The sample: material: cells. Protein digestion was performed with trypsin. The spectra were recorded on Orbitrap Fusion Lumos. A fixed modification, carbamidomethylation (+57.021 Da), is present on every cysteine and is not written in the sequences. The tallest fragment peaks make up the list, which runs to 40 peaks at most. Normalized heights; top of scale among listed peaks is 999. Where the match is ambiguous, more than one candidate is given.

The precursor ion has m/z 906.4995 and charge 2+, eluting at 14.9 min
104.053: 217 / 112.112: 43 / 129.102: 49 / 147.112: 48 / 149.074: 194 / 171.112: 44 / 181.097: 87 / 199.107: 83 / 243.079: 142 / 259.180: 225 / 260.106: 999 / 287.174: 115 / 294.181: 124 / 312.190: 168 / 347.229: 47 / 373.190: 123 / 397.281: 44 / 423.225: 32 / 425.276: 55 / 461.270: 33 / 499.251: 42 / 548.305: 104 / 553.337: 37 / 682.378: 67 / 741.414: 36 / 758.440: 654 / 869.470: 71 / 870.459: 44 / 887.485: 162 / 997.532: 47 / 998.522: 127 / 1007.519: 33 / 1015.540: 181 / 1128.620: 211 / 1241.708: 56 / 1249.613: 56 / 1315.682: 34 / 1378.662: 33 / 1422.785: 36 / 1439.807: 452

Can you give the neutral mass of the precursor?
With 1.00728 as the proton mass, (m/z − 1.00728) × 2 = 1810.984 Da.

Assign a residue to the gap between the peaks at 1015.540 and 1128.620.
Gap 113.080: leucine or isoleucine (L/I), residue mass 113.084.

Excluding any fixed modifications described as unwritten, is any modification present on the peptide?
The answer is no.

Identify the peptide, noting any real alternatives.
MQIPTLLQEPLSNSLK
Probability correct: 0.99

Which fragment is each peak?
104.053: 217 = Imm-M / 112.112: 43 = ? / 129.102: 49 = y1-H2O / 147.112: 48 = y1 / 149.074: 194 = ? / 171.112: 44 = internal PT-CO / 181.097: 87 = internal PT-H2O / 199.107: 83 = internal PT / 243.079: 142 = b2-NH3 / 259.180: 225 = ? / 260.106: 999 = b2 / 287.174: 115 = ? / 294.181: 124 = internal IPT-H2O / 312.190: 168 = internal IPT / 347.229: 47 = y3 / 373.190: 123 = b3 / 397.281: 44 = ? / 423.225: 32 = ? / 425.276: 55 = internal IPTL / 461.270: 33 = y4 / 499.251: 42 = internal PLSNS / 548.305: 104 = y5 / 553.337: 37 = internal PTLLQ / 682.378: 67 = internal PTLLQE / 741.414: 36 = y7-NH3 / 758.440: 654 = y7 / 869.470: 71 = y8-H2O / 870.459: 44 = y8-NH3 / 887.485: 162 = y8 / 997.532: 47 = y9-H2O / 998.522: 127 = y9-NH3 / 1007.519: 33 = ? / 1015.540: 181 = y9 / 1128.620: 211 = y10 / 1241.708: 56 = y11 / 1249.613: 56 = ? / 1315.682: 34 = ? / 1378.662: 33 = ? / 1422.785: 36 = y13-NH3 / 1439.807: 452 = y13